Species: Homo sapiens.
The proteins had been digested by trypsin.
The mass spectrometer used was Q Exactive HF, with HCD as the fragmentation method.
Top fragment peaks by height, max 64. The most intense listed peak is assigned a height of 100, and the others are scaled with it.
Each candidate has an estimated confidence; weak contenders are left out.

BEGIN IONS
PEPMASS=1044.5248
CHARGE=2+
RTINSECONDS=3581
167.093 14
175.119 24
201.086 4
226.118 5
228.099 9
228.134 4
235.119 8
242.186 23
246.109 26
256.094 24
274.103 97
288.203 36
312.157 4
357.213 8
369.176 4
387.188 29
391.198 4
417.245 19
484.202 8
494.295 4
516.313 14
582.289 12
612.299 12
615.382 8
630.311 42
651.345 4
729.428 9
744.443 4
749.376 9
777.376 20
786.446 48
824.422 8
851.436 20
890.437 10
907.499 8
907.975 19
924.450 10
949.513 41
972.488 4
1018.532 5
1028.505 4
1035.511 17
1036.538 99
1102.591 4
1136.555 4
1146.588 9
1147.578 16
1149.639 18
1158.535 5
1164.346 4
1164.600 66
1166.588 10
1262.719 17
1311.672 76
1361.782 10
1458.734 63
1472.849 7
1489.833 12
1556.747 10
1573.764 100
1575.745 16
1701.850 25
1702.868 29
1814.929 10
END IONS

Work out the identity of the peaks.
175.119 is y(1) +R, 288.203 is y(2) +L, 417.245 is y(3) +E, 516.313 is y(4) +V, 615.382 is y(5) +V, 729.428 is y(6) +N, 786.446 is y(7) +G, 949.513 is y(8) +Y, 1036.538 is y(9) +S, 1164.600 is y(10) +Q, 1311.672 is y(11) +F, 1458.734 is y(12) +F, 1573.764 is y(13) +D, 1701.850 is y(14) +K, 851.436 is y(14) 2+, 1814.929 is y(15) +L, 907.975 is y(15) 2+, 972.488 is y(16) 2+ +E, 274.103 is b(2) +[+57.0215]-SE, 387.188 is b(3) +L, 630.311 is b(5) +KD, 777.376 is b(6) +F, 924.450 is b(7) +F, 1018.532 is y(9)-H2O, 1146.588 is y(10)-H2O, 1147.578 is y(10)-NH3, 1556.747 is y(13)-NH3, 256.094 is b(2)-H2O, 369.176 is b(3)-H2O, 612.299 is b(5)-H2O, 246.109 is a(2), 1035.511 is prec-H2O 2+, 242.186 is internal LK, 357.213 is internal LKD, 391.198 is internal KDF

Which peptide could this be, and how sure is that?
[+57.0215]-SELKDFFQSYGNVVELR
Match confidence: 0.90

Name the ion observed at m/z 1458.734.
What appears at m/z 1458.734 is y(12), namely the last 12 residues (FFQSYGNVVELR), charge 1+.

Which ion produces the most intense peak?
mz=1573.764; ion=y(13); description=the last 13 residues (DFFQSYGNVVELR), charge 1+

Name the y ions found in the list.
y1, y2, y3, y4, y5, y6, y7, y8, y9, y10, y11, y12, y13, y14, y15 and y16.

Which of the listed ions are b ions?
b2, b3, b5, b6 and b7.